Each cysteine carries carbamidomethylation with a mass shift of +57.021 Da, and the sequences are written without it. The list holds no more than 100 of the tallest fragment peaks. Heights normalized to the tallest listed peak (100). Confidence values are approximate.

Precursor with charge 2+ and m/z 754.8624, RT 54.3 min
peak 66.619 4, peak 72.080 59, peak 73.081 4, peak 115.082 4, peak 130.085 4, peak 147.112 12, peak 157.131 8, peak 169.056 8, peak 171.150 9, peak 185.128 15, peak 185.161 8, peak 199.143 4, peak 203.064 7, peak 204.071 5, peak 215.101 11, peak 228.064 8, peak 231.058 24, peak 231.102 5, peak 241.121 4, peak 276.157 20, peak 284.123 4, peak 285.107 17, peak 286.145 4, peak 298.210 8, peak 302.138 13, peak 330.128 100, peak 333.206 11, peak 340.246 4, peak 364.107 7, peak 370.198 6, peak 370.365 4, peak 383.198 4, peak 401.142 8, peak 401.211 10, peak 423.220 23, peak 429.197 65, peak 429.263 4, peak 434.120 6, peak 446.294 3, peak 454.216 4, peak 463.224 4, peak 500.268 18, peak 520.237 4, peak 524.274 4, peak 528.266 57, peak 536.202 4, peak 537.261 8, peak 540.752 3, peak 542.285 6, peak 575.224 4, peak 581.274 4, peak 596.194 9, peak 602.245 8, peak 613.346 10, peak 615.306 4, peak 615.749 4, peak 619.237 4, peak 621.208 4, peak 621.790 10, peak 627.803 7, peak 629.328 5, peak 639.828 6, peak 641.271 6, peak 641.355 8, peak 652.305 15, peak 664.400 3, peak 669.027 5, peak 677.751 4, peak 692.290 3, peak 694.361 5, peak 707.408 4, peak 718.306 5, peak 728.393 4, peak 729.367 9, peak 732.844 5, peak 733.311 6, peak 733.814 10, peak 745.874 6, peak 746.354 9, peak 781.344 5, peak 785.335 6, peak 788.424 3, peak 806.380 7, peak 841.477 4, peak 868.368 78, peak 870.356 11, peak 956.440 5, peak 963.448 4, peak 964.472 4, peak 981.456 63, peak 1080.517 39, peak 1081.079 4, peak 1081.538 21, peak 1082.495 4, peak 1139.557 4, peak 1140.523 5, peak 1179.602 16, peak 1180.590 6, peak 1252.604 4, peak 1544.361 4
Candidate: DDVVVLSEDNFEK - very high
Modifications: none
Monoisotopic mass: 1507.7042 Da
Matched intensity: 62%
Observed mass: 1507.710 Da
Cleavage: one end was not made by the enzyme
Fragment ions: {"147.112": "y1", "276.157": "y2", "423.220": "y3", "537.261": "y4", "652.305": "y5", "781.344": "y6", "868.368": "y7", "981.456": "y8", "1080.517": "y9", "1179.602": "y10", "639.828": "y11 2+", "231.058": "b2", "330.128": "b3", "429.197": "b4", "528.266": "b5", "641.355": "b6", "728.393": "b7", "130.085": "y1-NH3", "520.237": "y4-NH3", "963.448": "y8-H2O", "203.064": "a2", "302.138": "a3", "500.268": "a5", "746.354": "precursor-NH3 2+", "171.150": "int. VV-CO", "199.143": "int. VV", "215.101": "int. DV", "298.210": "int. VVV", "72.080": "Imm-V"}

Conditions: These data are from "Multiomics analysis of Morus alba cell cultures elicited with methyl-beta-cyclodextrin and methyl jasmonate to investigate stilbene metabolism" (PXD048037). The sample originates from Morus alba. Proteins were digested with trypsin. Acquisition details: instrument 6550 iFunnel Q-TOF LC/MS, fragmentation CID.